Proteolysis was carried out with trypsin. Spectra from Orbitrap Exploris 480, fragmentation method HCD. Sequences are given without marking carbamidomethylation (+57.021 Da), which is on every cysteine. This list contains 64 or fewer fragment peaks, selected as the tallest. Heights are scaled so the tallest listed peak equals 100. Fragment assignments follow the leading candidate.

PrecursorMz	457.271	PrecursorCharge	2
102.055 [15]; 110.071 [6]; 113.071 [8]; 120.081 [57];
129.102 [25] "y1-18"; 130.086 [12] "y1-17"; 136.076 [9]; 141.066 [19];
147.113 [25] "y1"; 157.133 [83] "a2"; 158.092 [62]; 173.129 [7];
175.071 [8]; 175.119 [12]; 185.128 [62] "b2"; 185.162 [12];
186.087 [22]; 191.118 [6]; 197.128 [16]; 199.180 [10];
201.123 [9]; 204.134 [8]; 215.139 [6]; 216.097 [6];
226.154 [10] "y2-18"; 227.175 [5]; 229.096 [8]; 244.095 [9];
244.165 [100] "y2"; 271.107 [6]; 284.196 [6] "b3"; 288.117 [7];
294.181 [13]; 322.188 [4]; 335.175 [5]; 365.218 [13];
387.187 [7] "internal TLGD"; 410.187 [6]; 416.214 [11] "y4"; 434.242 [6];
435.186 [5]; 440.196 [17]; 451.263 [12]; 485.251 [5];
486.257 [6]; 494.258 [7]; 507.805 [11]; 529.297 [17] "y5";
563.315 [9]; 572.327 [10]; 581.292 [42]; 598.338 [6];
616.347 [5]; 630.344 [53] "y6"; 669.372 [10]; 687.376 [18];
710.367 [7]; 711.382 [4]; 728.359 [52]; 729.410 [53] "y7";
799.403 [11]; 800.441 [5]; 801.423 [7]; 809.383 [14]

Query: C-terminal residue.
Lysine (K)

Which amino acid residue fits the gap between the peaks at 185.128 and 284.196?
The gap amounts to 99.068; the matching residue is valine (V) at residue mass 99.068.

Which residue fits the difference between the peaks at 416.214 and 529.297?
The spacing of 113.083 matches leucine or isoleucine (L/I), whose residue mass is 113.084.

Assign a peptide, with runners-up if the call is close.
ALVTLGDPK, probability 0.99
Probable second peptide in the scan: NAFSEAFK, 2+, precursor 457.22. Ions: b2 = 186.09, y2 = 294.18, y3 = 365.22, y4 = 494.26, y5 = 581.29, y6 = 728.36